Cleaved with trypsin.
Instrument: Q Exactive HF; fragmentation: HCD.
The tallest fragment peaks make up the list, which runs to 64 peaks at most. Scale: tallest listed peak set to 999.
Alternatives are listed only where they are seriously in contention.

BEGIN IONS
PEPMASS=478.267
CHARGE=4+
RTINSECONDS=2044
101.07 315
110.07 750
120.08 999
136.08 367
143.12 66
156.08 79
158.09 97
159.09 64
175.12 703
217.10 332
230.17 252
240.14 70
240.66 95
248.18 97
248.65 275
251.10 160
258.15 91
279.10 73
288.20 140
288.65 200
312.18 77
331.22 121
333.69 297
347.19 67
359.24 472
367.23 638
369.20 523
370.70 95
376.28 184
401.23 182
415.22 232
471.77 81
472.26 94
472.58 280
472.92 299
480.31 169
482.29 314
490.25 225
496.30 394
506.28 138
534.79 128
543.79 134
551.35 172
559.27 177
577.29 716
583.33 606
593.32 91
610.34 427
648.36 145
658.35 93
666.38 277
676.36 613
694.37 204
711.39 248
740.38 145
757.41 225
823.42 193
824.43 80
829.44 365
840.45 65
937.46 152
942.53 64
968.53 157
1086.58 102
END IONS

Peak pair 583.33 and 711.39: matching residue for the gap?
The match is glutamine (Q): gap 128.06, residue mass 128.06.

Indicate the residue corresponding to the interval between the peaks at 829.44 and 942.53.
Spacing 113.09 -> leucine or isoleucine (L/I), residue mass 113.08.

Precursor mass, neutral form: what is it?
With 1.00728 as the proton mass, (m/z − 1.00728) × 4 = 1909.039 Da.

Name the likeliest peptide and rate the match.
{"(tmt)-HIAN(deam)YISGIQTIGHR": "99%"}

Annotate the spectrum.
  101.07 immonium Q
  110.07 immonium H
  136.08 immonium Y
  158.09 y1-NH3
  175.12 y1
  230.17 tag ion
  240.14 int. ISG-H2O
  240.66 b2^2
  251.10 int. N(deam)Y-CO
  258.15 int. ISG
  279.10 int. N(deam)Y
  312.18 y2
  333.69 b4^2
  347.19 y6-H2O^2
  367.23 b1
  369.20 y3
  415.22 b5^2
  471.77 b6^2
  480.31 b2
  482.29 y4
  506.28 b7-H2O^2
  534.79 b8-H2O^2
  543.79 b8^2
  551.35 b3
  583.33 y5
  666.38 b4
  694.37 y6-NH3
  711.39 y6
  829.44 b5
  942.53 b6
  968.53 y9
  1086.58 b8

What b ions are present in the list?
b1, b2, b3, b4, b5, b6 and b8.

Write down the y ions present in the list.
y1, y2, y3, y4, y5, y6 and y9.

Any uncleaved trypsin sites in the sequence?
Zero missed sites.